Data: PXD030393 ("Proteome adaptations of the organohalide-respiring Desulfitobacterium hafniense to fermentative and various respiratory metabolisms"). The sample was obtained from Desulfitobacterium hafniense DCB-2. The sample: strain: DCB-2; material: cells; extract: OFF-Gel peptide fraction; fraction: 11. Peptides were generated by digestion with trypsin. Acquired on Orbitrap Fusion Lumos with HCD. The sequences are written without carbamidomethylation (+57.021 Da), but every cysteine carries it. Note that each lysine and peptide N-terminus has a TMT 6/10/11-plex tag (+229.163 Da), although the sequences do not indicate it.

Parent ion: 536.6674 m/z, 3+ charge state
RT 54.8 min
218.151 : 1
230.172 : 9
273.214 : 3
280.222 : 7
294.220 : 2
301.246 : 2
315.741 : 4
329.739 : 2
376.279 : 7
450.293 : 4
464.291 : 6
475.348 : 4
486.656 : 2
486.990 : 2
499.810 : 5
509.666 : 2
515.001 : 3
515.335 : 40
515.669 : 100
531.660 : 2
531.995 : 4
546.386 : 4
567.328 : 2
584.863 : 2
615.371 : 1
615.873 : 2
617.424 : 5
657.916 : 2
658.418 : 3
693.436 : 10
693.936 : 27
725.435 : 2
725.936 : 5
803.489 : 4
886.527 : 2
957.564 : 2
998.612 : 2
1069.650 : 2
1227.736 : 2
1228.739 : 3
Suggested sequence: KAM(ox)GEAAVK
Assignment confidence: 90%
Other possibilities: -
Modified residues: oxidation on M3
Chemical formula: C62[13C]12H129N14[15N]3O19S
Monoisotopic mass: 1606.9685 Da
Precursor mass error: +7.4 ppm
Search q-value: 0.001
Protein match: Biotin carboxylase (Dhaf_3507, B8FQ64)
Taxon: Desulfitobacterium hafniense
Measured neutral mass: 1606.980 Da
Residues whose order the peaks leave open: G4-E5
Fragment ions: intact tag 230.172 | b1++ 294.220 | b2++ 329.739 | y1 376.279 | y2 475.348 | parent-CH4SO+++ 515.335 | y3 546.386 | b7++ 567.328 | y4 617.424 | y6 803.489 | y7-CH4SO 886.527 | y8-CH4SO 957.564 | b6-CH4SO 998.612 | b7-CH4SO 1069.650